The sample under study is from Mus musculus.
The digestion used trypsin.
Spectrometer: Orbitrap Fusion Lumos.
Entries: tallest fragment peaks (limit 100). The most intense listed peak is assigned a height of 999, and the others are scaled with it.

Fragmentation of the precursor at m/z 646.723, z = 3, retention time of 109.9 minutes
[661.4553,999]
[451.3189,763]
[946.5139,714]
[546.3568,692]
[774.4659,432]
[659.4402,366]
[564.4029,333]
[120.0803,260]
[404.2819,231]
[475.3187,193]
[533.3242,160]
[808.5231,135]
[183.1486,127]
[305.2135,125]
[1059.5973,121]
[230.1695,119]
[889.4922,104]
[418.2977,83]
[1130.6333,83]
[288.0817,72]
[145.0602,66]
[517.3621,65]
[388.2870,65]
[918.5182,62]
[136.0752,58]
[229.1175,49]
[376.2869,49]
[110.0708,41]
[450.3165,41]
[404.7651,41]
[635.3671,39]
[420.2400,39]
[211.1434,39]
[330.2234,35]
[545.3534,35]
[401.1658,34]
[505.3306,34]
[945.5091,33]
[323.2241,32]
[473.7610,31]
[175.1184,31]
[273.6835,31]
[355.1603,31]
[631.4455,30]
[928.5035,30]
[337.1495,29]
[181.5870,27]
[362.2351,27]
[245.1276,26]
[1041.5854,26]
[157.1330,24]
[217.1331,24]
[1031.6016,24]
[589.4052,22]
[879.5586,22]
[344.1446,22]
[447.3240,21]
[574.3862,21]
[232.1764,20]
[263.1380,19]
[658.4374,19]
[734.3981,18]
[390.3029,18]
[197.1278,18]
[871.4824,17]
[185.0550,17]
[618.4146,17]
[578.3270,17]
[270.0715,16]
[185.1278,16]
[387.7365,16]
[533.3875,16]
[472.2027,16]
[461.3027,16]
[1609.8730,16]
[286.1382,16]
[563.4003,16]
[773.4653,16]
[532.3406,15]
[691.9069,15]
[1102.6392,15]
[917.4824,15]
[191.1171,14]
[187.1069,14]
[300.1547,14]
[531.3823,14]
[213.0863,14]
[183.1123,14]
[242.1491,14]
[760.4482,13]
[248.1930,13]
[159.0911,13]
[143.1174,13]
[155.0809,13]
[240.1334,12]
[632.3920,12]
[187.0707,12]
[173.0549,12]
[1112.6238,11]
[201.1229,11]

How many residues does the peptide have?
Peptide length = 13 residues.

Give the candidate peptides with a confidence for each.
(+304.21)-VAAIDN(+0.98)GLAFPLK(+304.21) (confident)

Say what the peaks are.
Imm-F = 120.0803, int. N(+0.98)G-28 = 145.0602, int. AI-28 = 157.1330, int. N(+0.98)G = 173.0549, int. PL-28 = 183.1486, int. AI = 185.1278, int. ID-28 = 201.1229, int. PL = 211.1434, int. FP-28 = 217.1331, int. ID = 229.1175, int. GLA = 242.1491, int. FP = 245.1276, int. N(+0.98)GL = 286.1382, int. DN(+0.98)G = 288.0817, int. AID = 300.1547, whole tag = 305.2135, int. IDN(+0.98) = 344.1446, a1 = 376.2869, int. IDN(+0.98)G = 401.1658, b1 = 404.2819, y4^2 = 404.7651, a2 = 447.3240, y1 = 451.3189, b2 = 475.3187, b3 = 546.3568, y2 = 564.4029, a4 = 631.4455, b4 = 659.4402, y3 = 661.4553, b5 = 774.4659, y4 = 808.5231, b6-18 = 871.4824, y5 = 879.5586, b6 = 889.4922, a7 = 918.5182, b7-18 = 928.5035, b7 = 946.5139, a8 = 1031.6016, b8-18 = 1041.5854, b8 = 1059.5973, a9 = 1102.6392, b9-18 = 1112.6238, b9 = 1130.6333

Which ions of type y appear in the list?
y1, y2, y3, y4 and y5.

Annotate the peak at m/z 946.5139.
m/z: 946.5139 | Ion: b7 | Description: the first 7 residues (VAAIDNG), charge 1+

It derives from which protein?
Phosphatidylinositol 4-kinase type 2-alpha (Pi4k2a, Q2TBE6), residues 342 to 354.